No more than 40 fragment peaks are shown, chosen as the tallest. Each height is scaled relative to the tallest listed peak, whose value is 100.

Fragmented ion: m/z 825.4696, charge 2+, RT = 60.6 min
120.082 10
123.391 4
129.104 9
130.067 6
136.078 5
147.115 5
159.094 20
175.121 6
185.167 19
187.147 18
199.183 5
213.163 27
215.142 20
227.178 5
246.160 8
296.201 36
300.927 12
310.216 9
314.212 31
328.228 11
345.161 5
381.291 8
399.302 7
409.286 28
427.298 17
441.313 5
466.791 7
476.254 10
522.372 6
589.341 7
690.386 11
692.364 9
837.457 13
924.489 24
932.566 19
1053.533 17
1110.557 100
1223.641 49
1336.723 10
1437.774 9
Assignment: VLTILGESFTITEAR
Posterior probability: 99%
Alternative assignments: none found
PTMs: none
Chemical formula: C74H124N18O24
Calculated monoisotopic mass: 1648.9036 Da
Cleavages seen: 12 of 14
Source protein: NUDIX domain-containing protein (RAK27_01450, A0AAW9JYP2)
Taxon: Carnobacterium maltaromaticum
Precursor neutral mass: 1648.925 Da
Residues whose order the peaks leave open: V1-L2, T12-E13
Identified fragments:
1110.557: y10+
1223.641: y11+
296.201: b3-H2O+
314.212: b3+
409.286: b4-H2O+
213.163: b2+
924.489: y8+
215.142: LT internal
185.167: a2+
187.147: LT-CO internal
427.298: b4+
1053.533: y9+
837.457: y7+
690.386: y6+
328.228: LTI internal
476.254: y4+
120.082: imm F
1336.723: y12+
310.216: LTI-H2O internal
1437.774: y13+
246.160: y2+
399.302: a4+
589.341: y5+
522.372: b5-H2O+
175.121: y1+
199.183: IL-CO internal
227.178: IL internal
441.313: LTIL internal

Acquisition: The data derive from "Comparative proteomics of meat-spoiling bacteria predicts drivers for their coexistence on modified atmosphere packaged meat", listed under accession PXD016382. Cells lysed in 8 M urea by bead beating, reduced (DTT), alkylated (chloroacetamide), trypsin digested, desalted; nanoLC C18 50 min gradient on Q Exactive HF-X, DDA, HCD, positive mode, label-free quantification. Experimental condition: material: bacterial cells; medium: meat simulation medium; time: exponential growth phase. The proteins were cleaved with trypsin. The instrument was Q Exactive HF-X, and the fragmentation method was HCD.